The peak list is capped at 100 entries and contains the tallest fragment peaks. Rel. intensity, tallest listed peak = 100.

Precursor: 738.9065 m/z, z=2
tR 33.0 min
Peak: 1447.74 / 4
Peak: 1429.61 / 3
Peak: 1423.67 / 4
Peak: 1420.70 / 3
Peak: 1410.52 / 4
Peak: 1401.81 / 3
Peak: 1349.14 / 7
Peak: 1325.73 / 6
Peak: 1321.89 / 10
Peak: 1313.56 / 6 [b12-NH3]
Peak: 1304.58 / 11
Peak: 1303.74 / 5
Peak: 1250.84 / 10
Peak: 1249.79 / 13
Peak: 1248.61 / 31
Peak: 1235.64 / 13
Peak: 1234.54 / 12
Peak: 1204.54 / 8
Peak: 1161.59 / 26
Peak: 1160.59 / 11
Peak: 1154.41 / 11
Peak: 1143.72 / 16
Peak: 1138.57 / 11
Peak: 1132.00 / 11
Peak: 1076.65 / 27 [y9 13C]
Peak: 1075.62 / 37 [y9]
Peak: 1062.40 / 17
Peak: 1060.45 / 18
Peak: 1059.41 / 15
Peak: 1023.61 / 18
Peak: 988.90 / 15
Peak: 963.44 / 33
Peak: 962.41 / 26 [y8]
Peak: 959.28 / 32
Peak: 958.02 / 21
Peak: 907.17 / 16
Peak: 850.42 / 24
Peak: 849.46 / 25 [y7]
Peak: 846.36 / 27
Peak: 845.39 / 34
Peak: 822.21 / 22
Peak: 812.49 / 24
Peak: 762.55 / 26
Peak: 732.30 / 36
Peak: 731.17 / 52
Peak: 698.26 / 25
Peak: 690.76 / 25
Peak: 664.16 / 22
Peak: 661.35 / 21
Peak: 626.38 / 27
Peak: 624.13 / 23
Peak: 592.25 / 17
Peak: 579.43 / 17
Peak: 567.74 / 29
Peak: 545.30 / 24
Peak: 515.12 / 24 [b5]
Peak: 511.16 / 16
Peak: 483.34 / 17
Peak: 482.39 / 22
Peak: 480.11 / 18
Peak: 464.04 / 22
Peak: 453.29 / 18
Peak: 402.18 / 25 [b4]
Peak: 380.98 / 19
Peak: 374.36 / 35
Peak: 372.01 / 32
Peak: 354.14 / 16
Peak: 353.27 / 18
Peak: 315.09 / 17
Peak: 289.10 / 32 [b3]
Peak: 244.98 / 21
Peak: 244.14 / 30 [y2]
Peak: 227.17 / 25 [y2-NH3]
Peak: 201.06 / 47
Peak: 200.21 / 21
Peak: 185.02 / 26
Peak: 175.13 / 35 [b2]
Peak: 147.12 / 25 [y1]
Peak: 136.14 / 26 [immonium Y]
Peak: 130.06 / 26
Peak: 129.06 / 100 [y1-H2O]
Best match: SSNILLDQAYKPK
Probability correct: 0.99
Modified residues: none | Calculated monoisotopic mass: 1475.7984 Da | Precursor mass error: +0.0 ppm | Matched intensity: 26% | Measured neutral mass: 1475.798 Da | Residues the ladder does not order: D7-K11

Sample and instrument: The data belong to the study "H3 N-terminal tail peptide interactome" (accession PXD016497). Sample organism: Xenopus laevis. Recorded for this sample: material: egg extract; extract: biotinylated H3.3 N-terminal tail peptide pull-down, streptavidin beads. Digestion: trypsin. These are HCD spectra acquired on Orbitrap Fusion. Fragment tolerance: 0.5 m/z.